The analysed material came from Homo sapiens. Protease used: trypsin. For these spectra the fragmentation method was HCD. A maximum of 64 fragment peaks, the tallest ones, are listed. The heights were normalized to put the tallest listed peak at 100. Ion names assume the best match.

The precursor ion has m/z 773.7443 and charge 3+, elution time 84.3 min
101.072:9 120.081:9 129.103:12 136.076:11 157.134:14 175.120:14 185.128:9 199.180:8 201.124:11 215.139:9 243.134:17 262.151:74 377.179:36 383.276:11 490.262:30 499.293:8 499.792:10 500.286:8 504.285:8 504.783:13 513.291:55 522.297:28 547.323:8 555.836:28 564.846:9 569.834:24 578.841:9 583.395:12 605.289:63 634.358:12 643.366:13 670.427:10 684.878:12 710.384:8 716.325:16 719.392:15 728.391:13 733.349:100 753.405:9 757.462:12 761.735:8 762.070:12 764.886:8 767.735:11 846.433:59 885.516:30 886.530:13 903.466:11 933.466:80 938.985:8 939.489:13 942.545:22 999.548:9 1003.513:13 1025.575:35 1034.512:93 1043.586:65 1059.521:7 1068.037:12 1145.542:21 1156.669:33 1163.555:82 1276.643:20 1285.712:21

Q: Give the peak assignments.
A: y1 (175.120) | y2 (262.151) | y3 (377.179) | y4 (490.262) | y5 (605.289) | y6 (733.349) | y7 (846.433) | y8 (933.466) | y9 (1034.512) | y10 (1163.555) | y11 (1276.643) | b3 (383.276) | b5 (583.395) | b6 (670.427) | b7 (757.462) | b8 (885.516) | b9 (942.545) | b10 (1043.586) | b10++ (522.297) | b11 (1156.669) | b11++ (578.841) | b12 (1285.712) | b12++ (643.366) | y6-NH3 (716.325) | y10-H2O (1145.542) | b10-H2O (1025.575) | b10-H2O++ (513.291) | b11-H2O++ (569.834) | b12-H2O++ (634.358) | b13-H2O++ (684.878) | b14-H2O++ (728.391) | a2 (199.180) | parent-H2O+++ (767.735) | internal LS (201.124) | internal TI (215.139) | internal IE (243.134) | immonium Q (101.072)

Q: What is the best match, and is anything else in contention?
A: LLRLSSSQGTIETSLQDIDSR (prob. 0.99)

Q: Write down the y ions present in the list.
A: y1, y2, y3, y4, y5, y6, y7, y8, y9, y10 and y11.

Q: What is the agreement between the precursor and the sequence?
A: Using the theoretical m/z of 773.7432, one obtains an error of +1.4 ppm.

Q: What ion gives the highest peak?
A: The peak at m/z 733.349 is the ion y6, which here means the last 6 residues (QDIDSR), charge 1+.